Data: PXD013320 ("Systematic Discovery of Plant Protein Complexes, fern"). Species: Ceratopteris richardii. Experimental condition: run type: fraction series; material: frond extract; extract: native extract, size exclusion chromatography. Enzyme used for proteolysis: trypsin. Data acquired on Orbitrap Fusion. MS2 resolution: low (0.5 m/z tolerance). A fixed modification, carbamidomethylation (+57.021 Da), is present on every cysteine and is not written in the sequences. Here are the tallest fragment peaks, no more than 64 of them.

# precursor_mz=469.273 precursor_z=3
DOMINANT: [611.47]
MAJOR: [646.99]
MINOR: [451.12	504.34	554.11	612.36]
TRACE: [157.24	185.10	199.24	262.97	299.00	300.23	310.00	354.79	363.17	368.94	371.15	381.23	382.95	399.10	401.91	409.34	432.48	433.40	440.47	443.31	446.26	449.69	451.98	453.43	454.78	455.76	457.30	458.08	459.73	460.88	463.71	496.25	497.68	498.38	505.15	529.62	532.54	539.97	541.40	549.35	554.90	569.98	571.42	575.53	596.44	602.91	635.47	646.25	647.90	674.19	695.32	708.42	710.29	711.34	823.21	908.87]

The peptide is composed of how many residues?
It has 13 residues.

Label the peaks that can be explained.
y8++ 454.78; y9++ +V 504.34; y10++ +V 554.11; y11++ +D 611.47; y12++ +A 646.99; b2+ +LA 185.10; b3+ +D 300.23; b4+ +V 399.10; b5+ +V 498.38; y4-NH3+ 457.30; a2+ 157.24

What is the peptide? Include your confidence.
{"LADVVSLHPVLDK": "confident, 99%"}

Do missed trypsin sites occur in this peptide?
No missed cleavages.